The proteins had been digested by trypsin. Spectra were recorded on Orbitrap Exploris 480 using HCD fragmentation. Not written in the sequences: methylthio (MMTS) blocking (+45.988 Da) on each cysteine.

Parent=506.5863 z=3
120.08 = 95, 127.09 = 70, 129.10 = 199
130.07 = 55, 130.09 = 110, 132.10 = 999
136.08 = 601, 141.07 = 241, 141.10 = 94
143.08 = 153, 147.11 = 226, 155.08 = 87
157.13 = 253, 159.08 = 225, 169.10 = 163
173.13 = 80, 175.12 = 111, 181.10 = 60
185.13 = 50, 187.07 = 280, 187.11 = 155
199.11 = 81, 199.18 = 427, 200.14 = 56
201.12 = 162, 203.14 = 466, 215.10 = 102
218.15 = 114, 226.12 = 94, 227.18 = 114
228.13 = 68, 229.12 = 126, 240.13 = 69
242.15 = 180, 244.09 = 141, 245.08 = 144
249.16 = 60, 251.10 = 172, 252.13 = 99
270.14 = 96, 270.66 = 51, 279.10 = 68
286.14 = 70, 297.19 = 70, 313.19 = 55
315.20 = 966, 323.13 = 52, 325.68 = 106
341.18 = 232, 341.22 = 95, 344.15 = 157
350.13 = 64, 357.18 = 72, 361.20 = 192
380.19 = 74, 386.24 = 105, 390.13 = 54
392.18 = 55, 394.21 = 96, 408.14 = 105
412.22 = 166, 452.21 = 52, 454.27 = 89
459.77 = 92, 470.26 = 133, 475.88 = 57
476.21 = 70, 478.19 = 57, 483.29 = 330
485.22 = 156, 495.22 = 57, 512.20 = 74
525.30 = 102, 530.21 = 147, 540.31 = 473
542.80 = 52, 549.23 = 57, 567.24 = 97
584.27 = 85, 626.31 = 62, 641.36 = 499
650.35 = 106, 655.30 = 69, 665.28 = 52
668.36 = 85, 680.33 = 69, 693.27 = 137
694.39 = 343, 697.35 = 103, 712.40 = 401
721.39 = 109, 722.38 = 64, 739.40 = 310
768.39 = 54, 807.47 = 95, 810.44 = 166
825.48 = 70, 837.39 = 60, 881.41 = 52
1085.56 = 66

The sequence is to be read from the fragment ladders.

Charge 3+ and m/z 506.5863 put the neutral mass of the precursor at 1516.737 Da.

y ions: C-terminus first, starting mass water plus a proton (19.018):
y1 147.11: +128.09 = K
y2 218.15: +71.04 = A
y3 315.20: +97.05 = P
y4 386.24: +71.04 = A
y5 483.29: +97.05 = P
y6 540.31: +57.02 = G
y7 641.36: +101.05 = T
y8 712.40: +71.04 = A
y9 825.48: +113.08 = L/I
How far from the last y ion to MH+? 692.26 = a stretch that the mass alone does not identify

The b ladder begins at 1.007 (a proton) and is read from the N-terminus:
b(n) 187.07: +186.06 = possibly W, or A + D, or E + G (order not shown)
b(n) 286.14: +99.07 = V
b(n) 530.21: +244.07 = possibly D + E, or M(+15.99) + P (order not shown)
b(n) 693.27: +163.06 = Y

These singly charged ions give only part of the sequence: [gap 186.06]V[gap 244.07]YLATGPAPAK. L stands for leucine or isoleucine, which have the same mass.

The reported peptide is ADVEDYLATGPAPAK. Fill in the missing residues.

186.06: AD, 186.064 by calculation
244.07: ED, 244.070 by calculation
Calculated mass 1516.741 Da; observed 1516.737 Da.

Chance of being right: 0.99
Matched peaks:
mz,ion
315.20,y3
136.08,Imm-Y
641.36,y7
540.31,y6
712.40,y8
694.39,y8-H2O
483.29,y5
187.07,b2
147.11,y1
159.08,a2
129.10,y1-H2O
242.15,y5^2
201.12,y2-NH3
344.15,internal-DVE
530.21,b5
693.27,b6
218.15,y2
130.09,y1-NH3
386.24,y4
408.14,internal-EDY
807.47,y9-H2O
226.12,internal-GPA
512.20,b5-H2O
825.48,y9
286.14,b3
297.19,y3-H2O
240.13,internal-APA
1085.56,y11-H2O
200.14,y2-H2O
392.18,internal-DYL
390.13,internal-EDY-H2O
665.28,a6
270.66,y6^2